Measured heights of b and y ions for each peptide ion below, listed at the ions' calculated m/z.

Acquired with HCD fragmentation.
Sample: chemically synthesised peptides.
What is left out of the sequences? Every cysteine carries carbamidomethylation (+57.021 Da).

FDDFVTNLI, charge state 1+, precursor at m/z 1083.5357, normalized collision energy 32
952.441;11 <b8+>
839.357;4 <b7+>
725.314;7 <b6+>
624.266;9 <b5+>
525.198;25 <b4+>
460.277;2 <y4+>
378.130;100 <b3+>
359.229;1 <y3+>
263.103;27 <b2+>
245.186;6 <y2+>

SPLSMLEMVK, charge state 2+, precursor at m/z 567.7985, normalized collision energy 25
988.484;5 <b9+>
950.505;54 <y8+>
889.416;5 <b8+>
837.421;100 <y7+>
758.375;6 <b7+>
750.389;35 <y6+>
629.333;5 <b6+>
619.348;19 <y5+>
524.282;78 <y9++>
516.249;4 <b5+>
506.264;12 <y4+>
475.756;11 <y8++>
385.208;13 <b4+>
377.222;8 <y3+>
298.176;32 <b3+>
246.181;5 <y2+>
185.092;41 <b2+>
147.113;16 <y1+>

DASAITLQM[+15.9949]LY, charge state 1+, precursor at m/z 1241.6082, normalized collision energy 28
1060.534;17 <b10+>
968.512;6 <y8+>
947.450;100 <b9+>
897.475;8 <y7+>
800.415;40 <b8+>
784.391;33 <y6+>
683.343;27 <y5+>
672.356;39 <b7+>
570.259;62 <y4+>
559.272;66 <b6+>
458.225;48 <b5+>
442.201;49 <y3+>
345.140;48 <b4+>
295.165;22 <y2+>
274.103;7 <b3+>
187.071;2 <b2+>
182.081;1 <y1+>

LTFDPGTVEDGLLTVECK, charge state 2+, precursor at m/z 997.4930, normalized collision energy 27
1779.847;2 <y16+>
1632.779;6 <y15+>
1558.800;1 <b15+>
1517.752;42 <y14+>
1459.731;1 <b14+>
1420.699;11 <y13+>
1363.677;5 <y12+>
1358.684;3 <b13+>
1262.630;14 <y11+>
1245.600;3 <b12+>
1163.561;23 <y10+>
1075.494;1 <b10+>
1034.519;10 <y9+>
960.467;2 <b9+>
919.492;11 <y8+>
890.427;5 <y16++>
862.470;1 <y7+>
831.425;7 <b8+>
816.893;12 <y15++>
759.379;100 <y14++>
749.386;9 <y6+>
732.356;7 <b7+>
636.302;13 <y5+>
631.309;2 <b6+>
535.254;8 <y4+>
477.234;21 <b4+>
436.186;11 <y3+>
307.143;10 <y2+>
215.139;18 <b2+>
147.113;3 <y1+>

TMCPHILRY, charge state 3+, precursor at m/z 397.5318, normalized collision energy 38
958.493;4 <y7+>
798.462;59 <y6+>
701.409;55 <y5+>
564.350;100 <y4+>
479.750;4 <y7++>
451.266;61 <y3+>
399.735;24 <y6++>
351.208;83 <y5++>
338.182;13 <y2+>
314.123;4 <b5++>
233.095;2 <b2+>
182.081;36 <y1+>

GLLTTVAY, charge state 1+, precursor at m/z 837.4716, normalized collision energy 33
656.398;7 <b7+>
585.361;19 <b6+>
486.292;34 <b5+>
453.234;6 <y4+>
385.245;82 <b4+>
352.187;7 <y3+>
284.197;100 <b3+>
253.118;57 <y2+>
182.081;19 <y1+>
171.113;67 <b2+>

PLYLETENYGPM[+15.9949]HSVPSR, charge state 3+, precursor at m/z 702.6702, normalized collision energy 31
1619.712;3 <y14+>
1260.579;12 <y11+>
1146.536;9 <y10+>
1004.975;18 <y17++>
983.473;43 <y9+>
960.467;3 <b8+>
948.433;69 <y16++>
926.451;20 <y8+>
866.902;42 <y15++>
810.360;46 <y14++>
745.838;38 <y13++>
695.314;11 <y12++>
682.363;17 <y6+>
630.793;15 <y11++>
616.334;10 <b5+>
573.772;12 <y10++>
545.304;37 <y5+>
492.240;17 <y9++>
487.292;10 <b4+>
463.729;12 <y8++>
458.272;19 <y4+>
374.207;59 <b3+>
359.204;92 <y3+>
341.685;3 <y6++>
211.144;100 <b2+>
175.119;8 <y1+>

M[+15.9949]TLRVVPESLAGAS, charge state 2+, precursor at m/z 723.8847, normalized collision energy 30
1270.682;6 <b12+>
1213.661;10 <b11+>
1142.624;15 <b10+>
1029.540;32 <b9+>
942.508;13 <b8+>
731.357;15 <y8+>
716.412;100 <b6+>
635.845;9 <b12++>
617.344;5 <b5+>
607.334;19 <b11++>
571.816;13 <b10++>
518.276;2 <b4+>
515.273;37 <b9++>
505.262;3 <y6+>
471.758;7 <b8++>
418.230;2 <y5+>
305.146;8 <y4+>
234.108;3 <y3+>
177.087;10 <y2+>
106.050;3 <y1+>

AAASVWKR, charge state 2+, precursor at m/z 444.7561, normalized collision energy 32
817.468;14 <y7+>
746.431;100 <y6+>
675.394;97 <y5+>
588.362;36 <y4+>
489.293;65 <y3+>
409.238;21 <y7++>
373.719;33 <y6++>
338.200;19 <y5++>
303.214;13 <y2+>
301.151;7 <b4+>
294.684;6 <y4++>
214.119;13 <b3+>
175.119;41 <y1+>
143.081;68 <b2+>

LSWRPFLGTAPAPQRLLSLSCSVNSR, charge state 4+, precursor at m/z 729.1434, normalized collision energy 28
1129.615;12 <b10+>
1058.578;5 <b9+>
1053.105;2 <b19++>
1009.473;3 <y9+>
1007.529;6 <y19++>
996.562;2 <b18++>
979.018;2 <y18++>
957.531;4 <b8+>
953.047;1 <b17++>
934.161;2 <y25+++>
928.494;7 <y17++>
922.441;2 <y8+>
905.150;3 <y24+++>
900.509;4 <b7+>
896.504;1 <b16++>
892.975;100 <y16++>
844.449;10 <y15++>
808.930;36 <y14++>
787.425;4 <b6+>
760.404;1 <y13++>
722.325;6 <y6+>
640.357;1 <b5+>
619.332;2 <y17+++>
595.653;13 <y16+++>
565.311;6 <b10++>
563.302;2 <y15+++>
562.294;7 <y5+>
543.304;6 <b4+>
539.623;5 <y14+++>
529.793;9 <b9++>
479.269;3 <b8++>
475.262;3 <y4+>
450.758;2 <b7++>
376.194;2 <y3+>
361.666;2 <y6++>
201.123;5 <b2+>
175.119;2 <y1+>
159.092;3 <immonium W>